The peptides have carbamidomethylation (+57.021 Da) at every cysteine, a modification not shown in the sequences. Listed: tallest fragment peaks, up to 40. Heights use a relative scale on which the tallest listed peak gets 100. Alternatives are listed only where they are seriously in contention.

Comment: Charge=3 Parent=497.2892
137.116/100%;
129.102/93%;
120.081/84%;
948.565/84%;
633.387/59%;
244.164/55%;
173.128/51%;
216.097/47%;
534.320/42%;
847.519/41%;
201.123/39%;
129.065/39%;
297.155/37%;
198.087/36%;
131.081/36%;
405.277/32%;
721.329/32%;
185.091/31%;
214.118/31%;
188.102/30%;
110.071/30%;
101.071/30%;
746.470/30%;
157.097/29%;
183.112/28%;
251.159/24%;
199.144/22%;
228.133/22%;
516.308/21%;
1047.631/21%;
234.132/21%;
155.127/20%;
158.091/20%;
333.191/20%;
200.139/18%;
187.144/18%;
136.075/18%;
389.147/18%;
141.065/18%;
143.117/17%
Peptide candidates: {"AGVNTVTTLVENK[Label:13C(6)15N(2)]K[Label:13C(6)15N(2)]": "99%"}
PTMs: a heavy SILAC label on K13 and a heavy SILAC label on K14; Molecular formula: C51[13C]12H112N14[15N]4O22; Calculated mass: 1488.8483 Da; Explained intensity: 39%; Bonds covered: 10 of 13; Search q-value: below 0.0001; Order not fixed by the main ion series: A1-G2, N4-T5, N12-K13
Annotated peaks:
m/z 101.071: a2
m/z 129.065: b2
m/z 137.116: y1-H2O
m/z 155.127: y1
m/z 200.139: a3
m/z 228.133: b3
m/z 405.277: y3
m/z 516.308: y4-H2O
m/z 534.320: y4
m/z 633.387: y5
m/z 746.470: y6
m/z 847.519: y7
m/z 948.565: y8
m/z 1047.631: y9

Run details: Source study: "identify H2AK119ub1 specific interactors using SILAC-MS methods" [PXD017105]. The analysed material came from Homo sapiens. The study seeks nuclear proteins that bind specifically to nucleosomes carrying H2A lysine 119 monoubiquitination. Immobilised unmodified H2A or H2AK119ub1 mononucleosomes were incubated with SILAC light or heavy 293T nuclear extracts, and the pull-downs were combined and analysed in forward and label-swapped reverse experiments, each in duplicate. Conditions of this sample: strain: HEK293T; material: nuclear extract pull-down; extract: mononucleosome pull-down, in-gel digest; bait: H2AK119ub1 mononucleosome and unmodified H2A mononucleosome mixed. Proteins were subjected to digestion with trypsin. Instrument: Q Exactive; fragmentation: HCD.